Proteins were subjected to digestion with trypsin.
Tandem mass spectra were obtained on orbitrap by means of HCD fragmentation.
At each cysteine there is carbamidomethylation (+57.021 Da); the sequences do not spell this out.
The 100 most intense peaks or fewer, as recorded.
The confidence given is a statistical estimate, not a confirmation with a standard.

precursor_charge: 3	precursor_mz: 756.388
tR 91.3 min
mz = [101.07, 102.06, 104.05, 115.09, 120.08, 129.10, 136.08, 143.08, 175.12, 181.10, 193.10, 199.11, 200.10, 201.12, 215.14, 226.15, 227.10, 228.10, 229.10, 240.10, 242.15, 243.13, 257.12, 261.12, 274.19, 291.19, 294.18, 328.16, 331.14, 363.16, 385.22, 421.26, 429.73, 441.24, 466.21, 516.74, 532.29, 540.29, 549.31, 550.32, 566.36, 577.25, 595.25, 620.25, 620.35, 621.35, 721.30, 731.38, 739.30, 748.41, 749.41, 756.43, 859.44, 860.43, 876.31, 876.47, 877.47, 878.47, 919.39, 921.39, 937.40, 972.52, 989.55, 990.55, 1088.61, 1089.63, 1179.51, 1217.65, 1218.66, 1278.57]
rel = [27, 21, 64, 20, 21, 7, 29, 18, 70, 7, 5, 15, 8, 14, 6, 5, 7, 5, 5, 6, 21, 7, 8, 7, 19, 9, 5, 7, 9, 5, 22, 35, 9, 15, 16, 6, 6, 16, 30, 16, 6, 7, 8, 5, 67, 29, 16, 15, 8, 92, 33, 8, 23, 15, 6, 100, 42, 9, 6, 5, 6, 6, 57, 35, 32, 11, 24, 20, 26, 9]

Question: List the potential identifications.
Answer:
* AAMGYTGSPTIEVLQQAQFVR	99%

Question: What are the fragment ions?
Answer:
876.47 y7
748.41 y6
175.12 y1
620.35 y5
104.05 imm. M
989.55 y8
877.47 y7 isotope
990.55 y8 isotope
421.26 y3
749.41 y6 isotope
1088.61 y9
549.31 y4
136.08 imm. Y
621.35 y5 isotope
101.07 imm. Q
1218.66 y10 isotope
1179.51 b12
859.44 y7-NH3
102.06 imm. E
242.15 int. LQ
120.08 imm. F
115.09 a2
1217.65 y10
274.19 y2
143.08 b2
550.32 y4 isotope
721.30 b8-H2O
441.24 int. PTIE
860.43 y7-NH3 isotope
199.11 int. PT
731.38 y6-NH3
878.47 y7 2nd isotope
331.14 b4
739.30 b8
257.12 int. QQ
595.25 b6
200.10 int. QA
181.10 int. PT-H2O
243.13 int. IE
577.25 b6-H2O
328.16 int. QQA
972.52 y8-NH3
215.14 int. TI
919.39 b10-H2O
532.29 y4-NH3
937.40 b10

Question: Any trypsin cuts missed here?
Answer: No, none.

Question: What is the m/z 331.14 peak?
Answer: The ion b4 gives the peak at m/z 331.14; it corresponds to the first 4 residues (AAMG), charge 1+.